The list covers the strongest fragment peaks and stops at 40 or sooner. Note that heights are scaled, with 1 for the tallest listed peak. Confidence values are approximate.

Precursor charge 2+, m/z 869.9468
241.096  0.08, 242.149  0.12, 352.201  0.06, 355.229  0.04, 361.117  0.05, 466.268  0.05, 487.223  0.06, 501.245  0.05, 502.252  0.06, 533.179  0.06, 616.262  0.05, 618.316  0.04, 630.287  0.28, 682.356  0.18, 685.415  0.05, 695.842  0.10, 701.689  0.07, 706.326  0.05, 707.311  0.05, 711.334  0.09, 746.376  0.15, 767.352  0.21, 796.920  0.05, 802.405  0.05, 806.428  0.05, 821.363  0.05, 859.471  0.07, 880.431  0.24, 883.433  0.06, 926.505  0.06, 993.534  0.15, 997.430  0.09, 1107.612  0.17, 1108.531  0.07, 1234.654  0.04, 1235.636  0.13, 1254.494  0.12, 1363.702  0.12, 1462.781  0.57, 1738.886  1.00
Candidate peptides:
#1 FEVEQLILHEYYR | 0.99
PTMs: none
Chemical formula: C82H119N19O23
Theoretical neutral mass: 1737.8726 Da
Mass error: +3.7 ppm
Cleavages seen: 8 of 12
Species: Mus musculus
Precursor neutral mass: 1737.879 Da
Annotation:
501.245,y3 +YYR
630.287,y4 +E
767.352,y5 +H
880.431,y6 +L
993.534,y7 +I
1234.654,y9 +QL
1363.702,y10 +E
682.356,y10++
1462.781,y11 +V
746.376,b6
859.471,b7 +I
487.223,b4-H2O
616.262,b5-NH3
1738.886,prec
242.149,int. QL

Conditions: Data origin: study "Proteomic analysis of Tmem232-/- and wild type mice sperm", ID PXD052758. The sample material stems from Mus musculus. The sample: material: sperm from caudal epididymis; time: 8 weeks old; multiplexed genotypes: Tmem232 knockout and wild type. The digest was prepared with trypsin. These spectra were measured on timsTOF Pro. Note that fragments of known charge are reported as if singly charged.